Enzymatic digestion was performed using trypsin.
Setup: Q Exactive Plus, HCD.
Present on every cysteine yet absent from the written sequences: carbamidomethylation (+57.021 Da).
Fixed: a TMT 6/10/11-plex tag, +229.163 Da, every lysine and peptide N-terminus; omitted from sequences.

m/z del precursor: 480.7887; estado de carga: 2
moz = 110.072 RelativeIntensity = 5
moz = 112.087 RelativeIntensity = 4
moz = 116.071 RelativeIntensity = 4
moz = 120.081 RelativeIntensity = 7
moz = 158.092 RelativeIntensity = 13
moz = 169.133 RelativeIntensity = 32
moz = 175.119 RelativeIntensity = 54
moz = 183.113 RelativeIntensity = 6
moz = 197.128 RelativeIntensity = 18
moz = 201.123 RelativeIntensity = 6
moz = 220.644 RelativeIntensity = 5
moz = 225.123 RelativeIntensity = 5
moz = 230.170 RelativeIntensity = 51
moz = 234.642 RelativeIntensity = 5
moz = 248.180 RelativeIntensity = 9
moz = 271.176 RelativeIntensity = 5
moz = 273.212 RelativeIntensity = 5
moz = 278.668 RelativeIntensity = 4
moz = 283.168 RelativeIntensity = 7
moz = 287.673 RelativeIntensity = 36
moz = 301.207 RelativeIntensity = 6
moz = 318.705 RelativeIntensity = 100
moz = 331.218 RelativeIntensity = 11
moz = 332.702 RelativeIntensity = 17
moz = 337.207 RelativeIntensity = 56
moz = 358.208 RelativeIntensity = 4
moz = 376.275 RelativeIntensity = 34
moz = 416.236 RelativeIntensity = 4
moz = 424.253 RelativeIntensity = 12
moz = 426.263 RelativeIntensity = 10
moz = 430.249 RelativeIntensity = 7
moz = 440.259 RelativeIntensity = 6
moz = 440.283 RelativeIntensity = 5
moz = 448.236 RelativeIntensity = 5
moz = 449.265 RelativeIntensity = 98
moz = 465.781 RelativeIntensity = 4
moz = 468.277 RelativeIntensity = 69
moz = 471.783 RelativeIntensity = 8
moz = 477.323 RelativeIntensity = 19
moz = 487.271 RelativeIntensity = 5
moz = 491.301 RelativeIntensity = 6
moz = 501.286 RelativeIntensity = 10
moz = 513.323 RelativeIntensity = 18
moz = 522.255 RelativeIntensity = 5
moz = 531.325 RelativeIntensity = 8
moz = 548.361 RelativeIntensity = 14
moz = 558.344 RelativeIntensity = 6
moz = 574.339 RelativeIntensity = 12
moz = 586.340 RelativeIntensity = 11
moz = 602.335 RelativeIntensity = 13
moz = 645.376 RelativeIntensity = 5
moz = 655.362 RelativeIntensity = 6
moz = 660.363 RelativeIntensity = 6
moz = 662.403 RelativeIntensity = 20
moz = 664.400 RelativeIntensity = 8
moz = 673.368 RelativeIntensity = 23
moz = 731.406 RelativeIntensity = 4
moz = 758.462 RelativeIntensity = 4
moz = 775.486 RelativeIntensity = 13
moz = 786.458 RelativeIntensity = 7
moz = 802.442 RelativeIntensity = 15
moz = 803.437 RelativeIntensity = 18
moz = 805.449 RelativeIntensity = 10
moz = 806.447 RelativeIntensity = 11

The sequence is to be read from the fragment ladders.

The precursor appears at m/z 480.7887 with charge 2+; its neutral mass is 959.563 Da.

The y-ion series, read from the C-terminus, with a start of 19.018 (water plus a proton):
y1 175.119: +156.101 = R
y? 531.325: +356.206 = residues not identified by this step
y? 660.363: +129.038 = E
Difference between MH+ and the last y ion: 300.21 = A with the terminal +229.16

Reading from the N-terminal end, the b series starts at a proton (1.007):
b1 301.207: +300.200 = A with the terminal +229.16
b2 430.249: +129.042 = E
b3 487.271: +57.022 = G
b4 586.340: +99.069 = V
b5 673.368: +87.028 = S
b6 786.458: +113.090 = L/I
Last b -> MH+ - H2O (whole peptide): 156.10 = R

Sequence matched: AEGVSLR (theoretical mass 959.560 Da). Telling L from I takes more than these masses.

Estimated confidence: near certain, 99%
Labelled peaks: R-17 immonium 112.087, y1-17 158.092, y1 175.119, whole tag 230.170, y2-17 271.176, a1 273.212, b1 301.207, y3-17 358.208, b2 430.249, p-18(2+) 471.783, b3 487.271, y5 531.325, a4 558.344, b4 586.340, a5 645.376, b5-18 655.362, y6 660.363, b5 673.368, a6 758.462, b6 786.458